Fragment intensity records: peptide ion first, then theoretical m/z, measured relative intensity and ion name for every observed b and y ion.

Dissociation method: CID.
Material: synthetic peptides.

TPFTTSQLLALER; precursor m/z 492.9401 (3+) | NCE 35
175.1190 / 145 "y1"
199.1077 / 28 "b2"
209.1264 / 14 "y3(2+)"
244.6450 / 237 "y4(2+)"
301.1870 / 352 "y5(2+)"
304.1616 / 354 "y2"
346.1761 / 60 "b3"
357.7291 / 168 "y6(2+)"
417.2456 / 1000 "y3"
421.7584 / 67 "y7(2+)"
447.2238 / 111 "b4"
465.2744 / 351 "y8(2+)"
488.2827 / 912 "y4"
548.2715 / 66 "b5"
566.3220 / 41 "y10(2+)"
601.3668 / 724 "y5"
635.3035 / 56 "b6"
639.8563 / 32 "y11(2+)"
688.3826 / 11 "y12(2+)"
714.4509 / 154 "y6"
763.3621 / 162 "b7"
842.5094 / 6 "y7"
876.4462 / 159 "b8"
929.5414 / 2 "y8"
989.5302 / 19 "b9"
1030.5891 / 3 "y9"
1060.5674 / 10 "b10"

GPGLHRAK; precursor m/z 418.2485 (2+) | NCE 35
147.1128 / 108 "y1"
155.0815 / 101 "b2"
212.1030 / 195 "b3"
218.1499 / 59 "y2"
256.1586 / 61 "y4(2+)"
309.6772 / 79 "b6(2+)"
312.7007 / 100 "y5(2+)"
325.1870 / 239 "b4"
341.2114 / 354 "y6(2+)"
345.1957 / 185 "b7(2+)"
374.2510 / 399 "y3"
462.2459 / 232 "b5"
511.3099 / 1000 "y4"
618.3470 / 147 "b6"
624.3940 / 150 "y5"
681.4155 / 442 "y6"
689.3842 / 253 "b7"
778.4683 / 6 "y7"

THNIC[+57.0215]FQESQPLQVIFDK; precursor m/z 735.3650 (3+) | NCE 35
239.1139 / 8 "b2"
261.6497 / 8 "y4(2+)"
262.1397 / 15 "y2"
311.1840 / 2 "y5(2+)"
313.6394 / 5 "b5(2+)"
353.1568 / 15 "b3"
375.2133 / 8 "y6(2+)"
387.1736 / 15 "b6(2+)"
409.2082 / 91 "y3"
431.7553 / 7 "y7(2+)"
451.2029 / 32 "b7(2+)"
466.2408 / 45 "b4"
480.2816 / 423 "y8(2+)"
515.7242 / 109 "b8(2+)"
522.2922 / 95 "y4"
544.3110 / 46 "y9(2+)"
559.2402 / 142 "b9(2+)"
587.8270 / 67 "y10(2+)"
621.3607 / 139 "y5"
623.2695 / 402 "b10(2+)"
626.2715 / 97 "b5"
652.3483 / 74 "y11(2+)"
671.7959 / 25 "b11(2+)"
716.3776 / 227 "y12(2+)"
728.3379 / 38 "b12(2+)"
749.4192 / 93 "y6"
773.3399 / 119 "b6"
789.9117 / 102 "y13(2+)"
792.3672 / 91 "b13(2+)"
841.9014 / 54 "b14(2+)"
862.5033 / 38 "y7"
869.9271 / 59 "y14(2+)"
898.4434 / 142 "b15(2+)"
901.3985 / 70 "b7"
926.4691 / 32 "y15(2+)"
959.5560 / 1000 "y8"
971.9777 / 50 "b16(2+)"
983.4906 / 11 "y16(2+)"
1029.4911 / 61 "b17(2+)"
1030.4410 / 98 "b8"
1087.6146 / 78 "y9"
1117.4731 / 48 "b9"
1174.6466 / 54 "y10"
1245.5317 / 148 "b10"
1303.6892 / 26 "y11"
1342.5845 / 2 "b11"
1431.7478 / 1 "y12"

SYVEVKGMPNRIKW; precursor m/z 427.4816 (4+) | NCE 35
201.4639 / 3 "y4(3+)"
205.0972 / 9 "y1"
239.4783 / 1 "y5(3+)"
251.1026 / 42 "b2"
271.8292 / 2 "y6(3+)"
315.5093 / 1 "y7(3+)"
333.1921 / 1 "y2"
334.5165 / 1 "y8(3+)"
350.1711 / 7 "b3"
353.6921 / 2 "b6(2+)"
377.2148 / 6 "y9(3+)"
382.2029 / 2 "b7(2+)"
407.2401 / 15 "y6(2+)"
410.2376 / 97 "y10(3+)"
421.2168 / 2 "b11(3+)"
446.2762 / 1 "y3"
447.7231 / 27 "b8(2+)"
472.7604 / 1 "y7(2+)"
479.2137 / 6 "b4"
486.2746 / 1000 "y12(3+)"
496.2495 / 3 "b9(2+)"
501.6098 / 52 "b13(3+)"
540.6291 / 112 "y13(3+)"
553.2710 / 1 "b10(2+)"
565.3186 / 7 "y9(2+)"
578.2820 / 3 "b5"
602.3773 / 2 "y4"
614.8528 / 23 "y10(2+)"
631.3215 / 1 "b11(2+)"
679.3741 / 8 "y11(2+)"
706.3770 / 1 "b6"
716.4202 / 1 "y5"
728.9083 / 1 "y12(2+)"
763.3985 / 1 "b7"
813.4730 / 1 "y6"
894.4390 / 1 "b8"
1001.5349 / 1 "y8"

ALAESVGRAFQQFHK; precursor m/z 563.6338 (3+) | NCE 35
185.1284 / 41 "b2"
216.1237 / 1 "y3(2+)"
256.1656 / 18 "b3"
280.1530 / 1 "y4(2+)"
344.1823 / 1 "y5(2+)"
385.2082 / 15 "b4"
392.7192 / 9 "b8(2+)"
417.7165 / 6 "y6(2+)"
428.2378 / 7 "b9(2+)"
431.2401 / 8 "y3"
453.2350 / 2 "y7(2+)"
472.2402 / 11 "b5"
531.2856 / 15 "y8(2+)"
559.2987 / 1 "y4"
559.7963 / 1 "y9(2+)"
565.8013 / 1 "b11(2+)"
571.3086 / 4 "b6"
609.3306 / 56 "y10(2+)"
628.3301 / 3 "b7"
629.8306 / 5 "b12(2+)"
652.8466 / 119 "y11(2+)"
687.3573 / 17 "y5"
703.3647 / 5 "b13(2+)"
717.3679 / 213 "y12(2+)"
752.8864 / 1000 "y13(2+)"
771.8942 / 29 "b14(2+)"
784.4312 / 2 "b8"
809.4285 / 16 "y14(2+)"
834.4257 / 7 "y6"
855.4683 / 8 "b9"
905.4628 / 6 "y7"
1002.5367 / 1 "b10"
1061.5640 / 1 "y8"
1130.5953 / 1 "b11"
1405.7223 / 1 "b13"

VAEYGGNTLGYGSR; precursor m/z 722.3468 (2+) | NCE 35
262.1510 / 35 "y2"
300.1554 / 136 "b3"
319.1725 / 315 "y3"
377.1981 / 7 "y7(2+)"
434.2196 / 3 "y8(2+)"
462.7303 / 2 "y9(2+)"
463.2187 / 134 "b4"
482.2358 / 237 "y4"
491.2411 / 15 "y10(2+)"
520.2402 / 79 "b5"
539.2573 / 949 "y5"
572.7727 / 244 "y11(2+)"
577.2617 / 35 "b6"
637.2940 / 384 "y12(2+)"
652.3413 / 303 "y6"
672.8126 / 151 "y13(2+)"
691.3046 / 105 "b7"
753.3890 / 215 "y7"
792.3522 / 68 "b8"
867.4319 / 137 "y8"
905.4363 / 207 "b9"
924.4534 / 382 "y9"
962.4578 / 64 "b10"
981.4749 / 1000 "y10"
1125.5211 / 224 "b11"
1144.5382 / 494 "y11"
1182.5426 / 33 "b12"
1269.5746 / 30 "b13"
1273.5808 / 100 "y12"
1344.6179 / 12 "y13"